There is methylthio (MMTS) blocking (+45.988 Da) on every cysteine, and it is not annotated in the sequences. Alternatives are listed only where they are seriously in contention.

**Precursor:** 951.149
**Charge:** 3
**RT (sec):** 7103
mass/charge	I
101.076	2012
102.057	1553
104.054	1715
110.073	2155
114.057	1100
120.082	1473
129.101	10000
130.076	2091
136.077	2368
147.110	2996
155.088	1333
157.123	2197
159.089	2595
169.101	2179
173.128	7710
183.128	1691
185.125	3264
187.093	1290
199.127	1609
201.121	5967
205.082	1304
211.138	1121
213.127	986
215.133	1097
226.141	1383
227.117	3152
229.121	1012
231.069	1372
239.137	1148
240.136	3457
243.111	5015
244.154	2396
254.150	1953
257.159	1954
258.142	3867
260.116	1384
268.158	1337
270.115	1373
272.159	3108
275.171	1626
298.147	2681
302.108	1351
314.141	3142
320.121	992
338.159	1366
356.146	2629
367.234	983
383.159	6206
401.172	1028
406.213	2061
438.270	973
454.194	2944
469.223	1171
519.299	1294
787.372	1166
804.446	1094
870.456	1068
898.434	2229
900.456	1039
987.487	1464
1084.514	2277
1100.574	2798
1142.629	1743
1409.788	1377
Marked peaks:
104.05,immonium M
110.07,immonium H
129.10,y1-H2O
136.08,immonium Y
147.11,y1
159.09,immonium W
173.13,a2
201.12,b2
254.15,b3-H2O
257.16,y2-H2O
258.14,y2-NH3
272.16,b3
275.17,y2
406.21,y3
519.30,y4
787.37,b7
898.43,y7
987.49,b9
1084.51,y8
1100.57,b10
Peptide: TVAYTNHTVLPEALEKWSYELMQK
Confidence in the match: fairly high, 90%
Runners-up: none
Mods: none
Explained intensity: 43%
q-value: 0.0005
Observed mass: 2850.425 Da

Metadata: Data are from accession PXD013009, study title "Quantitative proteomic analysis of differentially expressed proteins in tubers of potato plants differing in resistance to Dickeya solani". In terms of species, the sample is from Solanum tuberosum. Sample details: material: tuber tissue. Protease used: trypsin. Data were collected on Q Exactive.